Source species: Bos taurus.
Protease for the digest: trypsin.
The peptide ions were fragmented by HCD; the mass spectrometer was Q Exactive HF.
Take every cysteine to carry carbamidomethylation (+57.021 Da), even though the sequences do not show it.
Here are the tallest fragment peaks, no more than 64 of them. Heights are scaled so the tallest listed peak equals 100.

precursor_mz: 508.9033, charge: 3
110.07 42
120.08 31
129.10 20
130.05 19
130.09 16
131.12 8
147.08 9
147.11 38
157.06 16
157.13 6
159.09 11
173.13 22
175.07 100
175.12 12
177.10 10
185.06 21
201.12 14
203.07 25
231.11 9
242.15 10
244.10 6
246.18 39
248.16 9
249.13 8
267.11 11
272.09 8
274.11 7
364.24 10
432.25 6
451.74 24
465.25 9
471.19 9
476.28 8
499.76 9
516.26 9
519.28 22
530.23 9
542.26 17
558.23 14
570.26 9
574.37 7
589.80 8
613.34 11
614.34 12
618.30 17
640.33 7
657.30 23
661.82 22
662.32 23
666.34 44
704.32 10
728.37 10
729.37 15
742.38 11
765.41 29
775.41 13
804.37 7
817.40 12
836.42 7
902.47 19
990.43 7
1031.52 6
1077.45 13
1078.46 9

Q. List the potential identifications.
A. DSSGFEHVFSGEVK, probability 99%

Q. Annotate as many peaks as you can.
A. 175.07 -> a2, 666.34 -> y6, 110.07 -> immonium H, 246.18 -> y2, 147.11 -> y1, 120.08 -> immonium F, 765.41 -> y7, 203.07 -> b2, 451.74 -> y8²⁺, 662.32 -> y12²⁺ isotope, 661.82 -> y12²⁺, 519.28 -> y5, 185.06 -> b2-H2O, 129.10 -> y1-H2O, 902.47 -> y8, 618.30 -> y11²⁺, 130.09 -> y1-NH3, 267.11 -> EH internal, 516.26 -> y9²⁺, 589.80 -> y10²⁺, 272.09 -> b3-H2O, 274.11 -> SGE internal, 432.25 -> y4, 1031.52 -> y9

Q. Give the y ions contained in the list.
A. y1, y2, y4, y5, y6, y7, y8, y9, y10, y11 and y12.